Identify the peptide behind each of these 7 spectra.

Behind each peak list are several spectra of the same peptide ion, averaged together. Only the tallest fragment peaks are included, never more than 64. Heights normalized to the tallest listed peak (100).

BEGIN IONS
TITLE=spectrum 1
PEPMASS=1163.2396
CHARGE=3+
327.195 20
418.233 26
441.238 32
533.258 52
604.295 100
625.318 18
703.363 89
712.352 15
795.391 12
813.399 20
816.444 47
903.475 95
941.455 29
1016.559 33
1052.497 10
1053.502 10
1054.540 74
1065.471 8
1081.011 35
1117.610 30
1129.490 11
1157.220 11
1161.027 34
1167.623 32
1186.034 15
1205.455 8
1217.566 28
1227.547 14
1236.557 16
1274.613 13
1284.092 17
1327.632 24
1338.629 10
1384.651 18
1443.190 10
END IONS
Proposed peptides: {"NIVNPSSTGAILC[Carbamidomethyl]GPNEM[Oxidation]QEELTLSLVADGVSR": "very high"}
Calculated mass: 3486.6970 Da; Order not shown by the fragments: N1-V3, P5-S6, G9-A10, P15-L22, G30-R33
Annotation: b3 at 327.195; y4 at 418.233; b4 at 441.238; y5 at 533.258; y6 at 604.295; b6 at 625.318; y7 at 703.363; b7 at 712.352; b8-H2O at 795.391; b8 at 813.399; y8 at 816.444; y9 at 903.475; b10 at 941.455; y10 at 1016.559; y19 2+ at 1052.497; b11 at 1054.540; y20 2+ at 1081.011; y11 at 1117.610; parent-H2O 3+ at 1157.220; y21 2+ at 1161.027; b12 at 1167.623; y22 2+ at 1217.566; b13 at 1327.632; b14 at 1384.651

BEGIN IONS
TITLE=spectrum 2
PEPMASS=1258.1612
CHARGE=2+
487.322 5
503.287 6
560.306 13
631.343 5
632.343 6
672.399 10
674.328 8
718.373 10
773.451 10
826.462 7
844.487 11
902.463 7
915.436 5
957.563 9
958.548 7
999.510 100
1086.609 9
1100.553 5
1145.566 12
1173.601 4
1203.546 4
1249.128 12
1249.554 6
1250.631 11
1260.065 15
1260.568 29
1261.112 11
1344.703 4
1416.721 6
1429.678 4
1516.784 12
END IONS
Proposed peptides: {"LILFGGATALEGNSATPPSSAGSAGIR": "very high"}
Calculated mass: 2514.3078 Da; Order not shown by the fragments: L1-F4, G5-A7, G12-S14, P18-S19, S23-R27
Annotation: b4 at 487.322; y5 at 503.287; y6 at 560.306; y7 at 631.343; b7 at 672.399; y8 at 718.373; b8 at 773.451; b9-H2O at 826.462; b9 at 844.487; y10 at 902.463; b10 at 957.563; y11 at 999.510; b11 at 1086.609; y12 at 1100.553; parent-H2O 2+ at 1249.128; b14 at 1344.703; y16 at 1429.678; b16 at 1516.784

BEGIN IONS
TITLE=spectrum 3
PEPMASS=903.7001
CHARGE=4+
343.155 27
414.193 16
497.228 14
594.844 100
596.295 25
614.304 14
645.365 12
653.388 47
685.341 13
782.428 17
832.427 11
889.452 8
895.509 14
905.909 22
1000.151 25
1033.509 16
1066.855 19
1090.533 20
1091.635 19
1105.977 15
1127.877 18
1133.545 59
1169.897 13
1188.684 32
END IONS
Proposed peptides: {"NVEATVAATIEDKEDFTNMENTPPVIEPPSKPK": "high"}
Calculated mass: 3610.7713 Da; Order not shown by the fragments: N1-V2, T5-V6, A8-T17, M19-N21, P24-V25, P28-K33
Annotation: b3 at 343.155; b4 at 414.193; b5-H2O at 497.228; y11 2+ at 594.844; b6-H2O at 596.295; b6 at 614.304; y12 2+ at 645.365; y6 at 653.388; b7 at 685.341; y7 at 782.428; y15 2+ at 832.427; y16 2+ at 889.452; y8 at 895.509; y27 3+ at 1000.151; y29 3+ at 1066.855; y30 3+ at 1090.533; y10 at 1091.635; y31 3+ at 1133.545; y11 at 1188.684

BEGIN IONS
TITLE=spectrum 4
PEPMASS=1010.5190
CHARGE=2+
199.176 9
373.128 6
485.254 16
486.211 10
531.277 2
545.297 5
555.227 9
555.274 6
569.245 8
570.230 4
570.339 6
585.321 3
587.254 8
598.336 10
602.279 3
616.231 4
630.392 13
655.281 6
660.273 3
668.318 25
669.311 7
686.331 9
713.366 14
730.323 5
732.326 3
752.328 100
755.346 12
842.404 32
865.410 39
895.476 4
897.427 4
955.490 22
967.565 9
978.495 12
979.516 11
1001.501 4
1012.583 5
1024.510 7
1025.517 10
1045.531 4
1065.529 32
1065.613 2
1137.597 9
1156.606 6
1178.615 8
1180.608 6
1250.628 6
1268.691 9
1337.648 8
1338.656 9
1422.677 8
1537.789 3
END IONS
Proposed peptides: {"LLEEIDEISLLPMYADR": "very high"}
Calculated mass: 2019.0234 Da; Order not shown by the fragments: M13-R17
Annotation: a2 at 199.176; b4 at 485.254; a5 at 570.339; b5 at 598.336; y5 at 655.281; b6 at 713.366; y6 at 752.328; b7 at 842.404; y7 at 865.410; y15 2+ at 897.427; b8 at 955.490; y8 at 978.495; parent-H2O 2+ at 1001.501; b9-H2O at 1024.510; y9 at 1065.529; b10-H2O at 1137.597; y10 at 1178.615; b11 at 1268.691; y12 at 1422.677

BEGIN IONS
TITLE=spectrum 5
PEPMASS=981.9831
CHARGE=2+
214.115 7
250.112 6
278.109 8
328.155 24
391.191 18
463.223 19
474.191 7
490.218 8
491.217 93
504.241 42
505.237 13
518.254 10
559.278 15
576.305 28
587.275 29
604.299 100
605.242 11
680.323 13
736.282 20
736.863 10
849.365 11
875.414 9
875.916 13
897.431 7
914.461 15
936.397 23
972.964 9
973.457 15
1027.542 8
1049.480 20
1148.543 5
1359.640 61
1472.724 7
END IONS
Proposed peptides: {"NVNYLPNVLSIMDAEDR": "very high"}
Calculated mass: 1961.9517 Da; Order not shown by the fragments: N1-V2, P6-N7, A14-R17
Annotation: b2 at 214.115; internal NY-CO at 250.112; internal NY at 278.109; b3 at 328.155; internal NYL at 391.191; a4 at 463.223; b4-NH3 at 474.191; y4 at 490.218; b4 at 491.217; a5 at 576.305; b5-NH3 at 587.275; b5 at 604.299; y5 at 605.242; y12 2+ at 680.323; y6 at 736.282; y13 2+ at 736.863; y7 at 849.365; y15 2+ at 875.414; y15 2+ M+1 at 875.916; b8-NH3 at 897.431; b8 at 914.461; y8 at 936.397; parent-H2O 2+ at 972.964; parent-NH3 2+ at 973.457; b9 at 1027.542; y9 at 1049.480; y10 at 1148.543; y12 at 1359.640; y13 at 1472.724

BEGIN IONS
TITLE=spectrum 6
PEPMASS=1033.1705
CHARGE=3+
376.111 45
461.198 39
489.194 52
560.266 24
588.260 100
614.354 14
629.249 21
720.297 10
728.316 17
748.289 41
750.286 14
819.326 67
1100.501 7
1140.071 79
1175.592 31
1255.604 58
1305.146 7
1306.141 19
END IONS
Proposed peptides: {"MEDLVC[Carbamidomethyl]APLAAEDALVALFDHSDPTLQR": "high"}
Calculated mass: 3096.4896 Da; Order not shown by the fragments: M1-D3, P8-A10, A11-D23, P24-R28
Annotation: b3 at 376.111; a4 at 461.198; b4 at 489.194; a5 at 560.266; b5 at 588.260; y5 at 614.354; a6 at 720.297; b6 at 748.289; b7 at 819.326; b10 at 1100.501; y21 2+ at 1140.071; y22 2+ at 1175.592; y23 2+ at 1255.604; y24 2+ at 1305.146

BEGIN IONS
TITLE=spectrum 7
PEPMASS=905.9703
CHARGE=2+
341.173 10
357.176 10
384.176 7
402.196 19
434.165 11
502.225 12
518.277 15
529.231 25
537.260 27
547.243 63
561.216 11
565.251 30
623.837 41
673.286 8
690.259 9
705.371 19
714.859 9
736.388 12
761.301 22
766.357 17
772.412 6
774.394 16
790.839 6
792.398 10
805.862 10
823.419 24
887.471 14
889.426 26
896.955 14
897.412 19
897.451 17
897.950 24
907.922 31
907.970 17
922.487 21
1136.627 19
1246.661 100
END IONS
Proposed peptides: {"LNSSYPGGLVSYIQNAK": "high"}
Calculated mass: 1809.9261 Da; Order not shown by the fragments: L1-N2, P6-G8, Y12-K17
Annotation: b4-H2O at 384.176; b4 at 402.196; y9 2+ at 518.277; a5 at 537.260; b5-H2O at 547.243; b5 at 565.251; y12 2+ at 623.837; y13 2+ at 705.371; y6 at 736.388; y15 2+ at 792.398; y7 at 823.419; b9 at 889.426; parent-H2O 2+ at 896.955; parent-NH3 2+ at 897.451; parent-NH3 2+ M+1 at 897.950; y8 at 922.487; y12 at 1246.661

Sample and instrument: The sample under study is from Zea mays. Peptides were fragmented with CID.